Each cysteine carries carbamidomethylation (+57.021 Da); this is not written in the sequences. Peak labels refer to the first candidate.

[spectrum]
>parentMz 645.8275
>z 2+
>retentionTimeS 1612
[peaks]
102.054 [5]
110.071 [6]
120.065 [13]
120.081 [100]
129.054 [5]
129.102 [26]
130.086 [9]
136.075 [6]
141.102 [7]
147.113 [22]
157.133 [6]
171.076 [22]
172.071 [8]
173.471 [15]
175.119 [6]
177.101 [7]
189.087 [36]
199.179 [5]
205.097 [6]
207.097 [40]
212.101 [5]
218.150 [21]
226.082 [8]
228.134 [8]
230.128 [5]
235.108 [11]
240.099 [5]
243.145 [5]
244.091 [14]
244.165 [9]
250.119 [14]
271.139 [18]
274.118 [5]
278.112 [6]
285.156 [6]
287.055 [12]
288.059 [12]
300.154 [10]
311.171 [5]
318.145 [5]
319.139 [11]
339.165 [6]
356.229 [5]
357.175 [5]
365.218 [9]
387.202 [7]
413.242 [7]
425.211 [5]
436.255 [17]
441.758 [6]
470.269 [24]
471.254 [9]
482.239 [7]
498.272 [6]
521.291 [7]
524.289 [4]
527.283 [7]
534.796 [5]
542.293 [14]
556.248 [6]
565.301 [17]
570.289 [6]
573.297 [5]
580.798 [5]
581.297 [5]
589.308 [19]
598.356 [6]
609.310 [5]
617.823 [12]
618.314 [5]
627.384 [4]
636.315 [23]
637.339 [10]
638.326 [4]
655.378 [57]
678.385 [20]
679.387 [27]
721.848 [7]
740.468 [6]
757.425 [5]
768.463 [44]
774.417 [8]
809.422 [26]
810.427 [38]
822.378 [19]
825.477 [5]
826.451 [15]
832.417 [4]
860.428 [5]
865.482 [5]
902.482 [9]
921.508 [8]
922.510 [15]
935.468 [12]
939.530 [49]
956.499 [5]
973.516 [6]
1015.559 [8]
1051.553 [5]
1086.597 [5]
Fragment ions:
| m/z | ion |
|---|---|
| 147.113 | y1 |
| 218.150 | y2 |
| 365.218 | y3 |
| 436.255 | y4 |
| 565.301 | y5 |
| 678.385 | y6 |
| 809.422 | y7 |
| 1051.553 | y8 |
| 240.099 | b2 |
| 482.239 | b3 |
| 129.102 | y1-H2O |
| 130.086 | y1-NH3 |
| 212.101 | a2 |
| 102.054 | E immonium |
| 120.081 | F immonium |
Leading candidate: [Gln->pyro-Glu]-QQK[GG]MLEAFAK (prob. 99%)
Formula: C57H91N15O17S
Precursor error: -2.6 ppm
Intensity explained: 24%
Backbone bonds with an ion: 8 of 9
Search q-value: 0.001
Order not shown by the fragments: Q1-Q2

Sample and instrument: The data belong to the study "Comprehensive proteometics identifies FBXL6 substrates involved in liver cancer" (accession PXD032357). The sample was prepared from Mus musculus. The peptides come from proteins digested with trypsin. Instrument = Orbitrap Fusion; fragmentation = HCD.